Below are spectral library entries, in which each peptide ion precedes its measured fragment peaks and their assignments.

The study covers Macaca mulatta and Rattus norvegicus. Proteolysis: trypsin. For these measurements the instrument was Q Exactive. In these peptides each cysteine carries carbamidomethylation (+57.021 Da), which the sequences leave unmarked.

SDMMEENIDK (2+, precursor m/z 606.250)
  picco 84.045: 12 Imm-E-H2O
  picco 84.081: 30 Imm-K-NH3
  picco 86.097: 55 Imm-L/I
  picco 101.071: 9
  picco 104.053: 75 Imm-M
  picco 110.071: 7
  picco 120.081: 8
  picco 129.102: 100 y1-H2O+
  picco 131.081: 8
  picco 136.061: 12
  picco 136.075: 23
  picco 143.117: 9
  picco 147.112: 23 y1+
  picco 155.081: 9
  picco 157.060: 11
  picco 173.091: 13
  picco 175.071: 8 a2+
  picco 175.118: 39
  picco 187.089: 11
  picco 203.065: 31 b2+
  picco 235.092: 10
  picco 244.164: 10
  picco 262.139: 13 y2+
  picco 334.104: 12 b3+
  picco 545.301: 7
  picco 561.324: 9
  picco 567.309: 11
  picco 618.309: 9 y5+
  picco 638.820: 8
  picco 642.320: 13
  picco 666.307: 9
  picco 688.376: 10
  picco 689.386: 10
  picco 747.347: 35 y6+
  picco 878.388: 39 y7+
  picco 939.472: 22
  picco 971.517: 8
  picco 983.485: 8
  picco 1009.453: 10
  picco 1010.496: 8
Probability: 99%

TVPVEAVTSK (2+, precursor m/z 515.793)
  picco 72.081: 9 Imm-V
  picco 74.060: 2 a1+
  picco 84.082: 5 Imm-K-NH3
  picco 86.097: 10
  picco 101.071: 8
  picco 128.107: 3
  picco 129.102: 12 y1-H2O+
  picco 147.112: 6 y1+
  picco 169.133: 53 internal-VP-CO
  picco 173.128: 100 a2+
  picco 175.119: 2
  picco 197.128: 28 internal-VP
  picco 201.087: 4 internal-EA
  picco 201.123: 22 b2+
  picco 234.145: 7 y2+
  picco 272.087: 3
  picco 290.096: 2
  picco 326.170: 11 internal-PVE
  picco 335.192: 11 y3+
  picco 397.208: 14 internal-PVEA
  picco 406.729: 2 y8-H2O++
  picco 415.734: 52 y8++
  picco 434.258: 8 y4+
  picco 496.277: 6 internal-PVEAV
  picco 505.296: 11 y5+
  picco 506.310: 2
  picco 616.326: 8 y6-H2O+
  picco 634.245: 3
  picco 634.340: 59 y6+
  picco 684.358: 2
  picco 733.407: 29 y7+
  picco 812.445: 2 y8-H2O+
  picco 830.459: 48 y8+
Probability: 99%

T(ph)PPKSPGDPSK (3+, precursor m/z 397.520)
  picco 84.045: 40
  picco 84.081: 29 Imm-K-NH3
  picco 86.097: 8
  picco 129.102: 44 y1-H2O+
  picco 130.086: 10 y1-NH3+
  picco 135.058: 14
  picco 139.086: 9
  picco 147.112: 15 y1+
  picco 153.102: 25
  picco 155.070: 8
  picco 159.113: 14
  picco 160.060: 21
  picco 167.081: 6
  picco 175.119: 6
  picco 181.097: 15 b2-H3PO4+
  picco 185.091: 7
  picco 187.074: 5
  picco 205.085: 10
  picco 223.096: 9
  picco 226.155: 15
  picco 234.145: 9 y2+
  picco 264.063: 19
  picco 264.134: 5
  picco 265.138: 6
  picco 300.134: 11
  picco 313.187: 8 y3-H2O+
  picco 331.197: 40 y3+
  picco 347.704: 5
  picco 348.170: 12
  picco 352.196: 100
  picco 432.233: 5
  picco 456.743: 12 y9++
  picco 505.267: 6 y10++
  picco 528.320: 5
  picco 582.288: 9 y6-H2O+
  picco 599.277: 8
  picco 600.294: 14 y6+
  picco 679.340: 11
  picco 687.330: 17 y7+
  picco 696.331: 17
Probability: 99%

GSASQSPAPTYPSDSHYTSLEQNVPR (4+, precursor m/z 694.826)
  picco 198.087: 19 b3-H2O+
  picco 199.107: 12 internal-PT
  picco 201.124: 10 internal-SL
  picco 216.098: 9 b3+
  picco 228.133: 100
  picco 234.145: 12
  picco 272.172: 44 y2+
  picco 303.129: 11 b4+
  picco 337.162: 14
  picco 341.217: 54
  picco 440.286: 11
  picco 485.283: 41 y4+
  picco 581.849: 12
  picco 613.347: 28 y5+
  picco 614.342: 10
  picco 615.340: 12
  picco 658.374: 47
  picco 672.336: 15 y11++
  picco 686.318: 10 b8+
  picco 742.384: 13 y6+
  picco 786.473: 14
  picco 865.413: 51 y15++
  picco 884.402: 10 b10+
  picco 942.494: 18 y8+
  picco 946.932: 13 y16++
  picco 949.544: 60
  picco 1043.546: 61 y9+
  picco 1048.599: 40
  picco 1161.691: 49
  picco 1206.611: 56 y10+
Probability: 99%